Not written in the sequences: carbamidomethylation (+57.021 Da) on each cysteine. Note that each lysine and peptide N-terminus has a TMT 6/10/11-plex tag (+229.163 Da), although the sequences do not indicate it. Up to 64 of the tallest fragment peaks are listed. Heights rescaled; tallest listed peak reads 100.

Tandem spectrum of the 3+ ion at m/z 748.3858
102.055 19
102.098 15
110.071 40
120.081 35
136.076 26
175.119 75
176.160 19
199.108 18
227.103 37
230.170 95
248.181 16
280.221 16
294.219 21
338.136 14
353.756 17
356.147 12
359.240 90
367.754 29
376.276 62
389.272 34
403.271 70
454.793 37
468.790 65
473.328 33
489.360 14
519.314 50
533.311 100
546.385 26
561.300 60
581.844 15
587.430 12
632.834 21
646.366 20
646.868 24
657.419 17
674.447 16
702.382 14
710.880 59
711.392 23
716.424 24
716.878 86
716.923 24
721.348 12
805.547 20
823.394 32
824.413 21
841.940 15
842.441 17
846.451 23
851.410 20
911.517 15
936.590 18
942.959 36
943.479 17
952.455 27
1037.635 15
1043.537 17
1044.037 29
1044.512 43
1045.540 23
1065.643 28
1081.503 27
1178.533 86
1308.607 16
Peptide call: KFAMEPEEFDSDALR
Estimated probability: 0.99
Error: +0.4 ppm; Matched intensity: 53%; Cleavages seen: 11 of 14; Source protein: Protein disulfide-isomerase A4 (Pdia4, A6K0C9); Observed mass: 2242.136 Da; Residues whose order the peaks leave open: F9-D10, S11-D12, A13-L14
Fragment ions: 102.055 [imm. E] | 120.081 [imm. F] | 175.119 [y1] | 199.108 [int. EP-CO] | 227.103 [int. EP] | 230.170 [intact tag] | 294.219 [b1²⁺] | 338.136 [int. EPE-H2O] | 356.147 [int. EPE] | 359.240 [y3] | 367.754 [b2²⁺] | 403.271 [b3²⁺] | 468.790 [b4²⁺] | 533.311 [b5²⁺] | 561.300 [y5] | 581.844 [b6²⁺] | 587.430 [b1] | 646.366 [b7²⁺] | 646.868 [b7²⁺ M+1] | 710.880 [b8²⁺] | 805.547 [b3] | 823.394 [y7] | 841.940 [b10²⁺] | 842.441 [b10²⁺ M+1] | 936.590 [b4] | 942.959 [b12²⁺] | 1178.533 [y10]

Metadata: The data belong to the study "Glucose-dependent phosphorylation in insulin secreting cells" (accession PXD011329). Taxon: Rattus norvegicus. RIPA lysis, TCEP reduction, iodoacetamide alkylation, methanol/chloroform precipitation, trypsin/LysC digestion, TMT10plex labelling and pooling, TiO2 phosphopeptide enrichment; nano RP-LC MS/MS on an LTQ Orbitrap Elite with C18 PepMap columns. Conditions of this sample: strain: INS-1E; material: cell lysate; medium: Krebs-Ringer bicarbonate HEPES buffer; multiplexed conditions: high glucose 16.7 mM and low glucose 2.5 mM at 5, 30 and 60 min. Proteins were proteolysed with trypsin. MS used: LTQ Orbitrap Elite.